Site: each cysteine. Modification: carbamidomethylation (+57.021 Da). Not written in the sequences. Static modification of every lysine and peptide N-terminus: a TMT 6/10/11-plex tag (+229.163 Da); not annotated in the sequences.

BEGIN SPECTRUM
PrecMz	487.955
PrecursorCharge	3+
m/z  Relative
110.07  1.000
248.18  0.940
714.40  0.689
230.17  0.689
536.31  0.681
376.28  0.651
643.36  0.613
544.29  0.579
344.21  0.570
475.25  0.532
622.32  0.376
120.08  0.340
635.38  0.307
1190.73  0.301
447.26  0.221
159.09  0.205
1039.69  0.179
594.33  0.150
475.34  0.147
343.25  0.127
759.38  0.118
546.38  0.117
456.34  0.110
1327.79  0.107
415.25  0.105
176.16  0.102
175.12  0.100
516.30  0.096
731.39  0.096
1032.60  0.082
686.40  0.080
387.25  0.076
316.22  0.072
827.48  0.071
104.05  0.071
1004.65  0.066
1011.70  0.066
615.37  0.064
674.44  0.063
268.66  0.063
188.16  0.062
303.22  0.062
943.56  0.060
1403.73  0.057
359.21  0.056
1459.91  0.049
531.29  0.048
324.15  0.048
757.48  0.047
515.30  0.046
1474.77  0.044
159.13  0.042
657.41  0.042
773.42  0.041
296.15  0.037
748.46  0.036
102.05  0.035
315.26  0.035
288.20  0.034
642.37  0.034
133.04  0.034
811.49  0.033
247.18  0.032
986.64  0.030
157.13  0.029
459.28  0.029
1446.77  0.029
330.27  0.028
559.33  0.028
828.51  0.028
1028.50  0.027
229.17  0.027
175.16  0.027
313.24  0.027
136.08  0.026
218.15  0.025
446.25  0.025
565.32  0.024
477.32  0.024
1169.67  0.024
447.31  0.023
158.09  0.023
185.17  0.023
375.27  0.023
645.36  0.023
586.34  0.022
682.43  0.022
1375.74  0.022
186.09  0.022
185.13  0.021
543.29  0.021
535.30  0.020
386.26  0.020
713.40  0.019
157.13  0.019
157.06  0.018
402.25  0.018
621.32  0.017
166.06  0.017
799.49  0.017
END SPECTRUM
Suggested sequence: NAEVAIVCK
Match probability: 99%
Other contenders: none close
Molecular formula: C58[13C]8H114N14[15N]2O18S
Monoisotopic mass: 1460.8427 Da
Share of listed intensity explained: 43%
Bonds covered: 8 of 8
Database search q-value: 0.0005
Source protein: Potassium-transporting ATPase subunit beta (ATP4B, P51164)
Position in protein: 256-264
Species: Homo sapiens
Neutral mass: 1460.843 Da
Order taken from the database: none
Marked peaks: 102.05 imm(E), 133.04 imm(C(cam)), 230.17 cleaved tag, 268.66 y2^2+, 316.22 a1, 344.21 b1, 376.28 y1, 387.25 a2, 415.25 b2, 515.30 y7-H2O^2+, 516.30 a3, 536.31 y2, 544.29 b3, 615.37 a4, 635.38 y3, 643.36 b4, 714.40 b5, 748.46 y4, 799.49 a6, 827.48 b6

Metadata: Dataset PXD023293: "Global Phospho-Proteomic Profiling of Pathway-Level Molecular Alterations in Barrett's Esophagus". The material is from Homo sapiens. Conditions of this sample: material: esophageal biopsy; multiplexed: Barrett's esophagus, paired adjacent normal and non-Barrett's control biopsies. The digest was prepared with trypsin. The data come from Q Exactive HF-X. Fragments with a clear isotope pattern were recalculated as singly charged ions.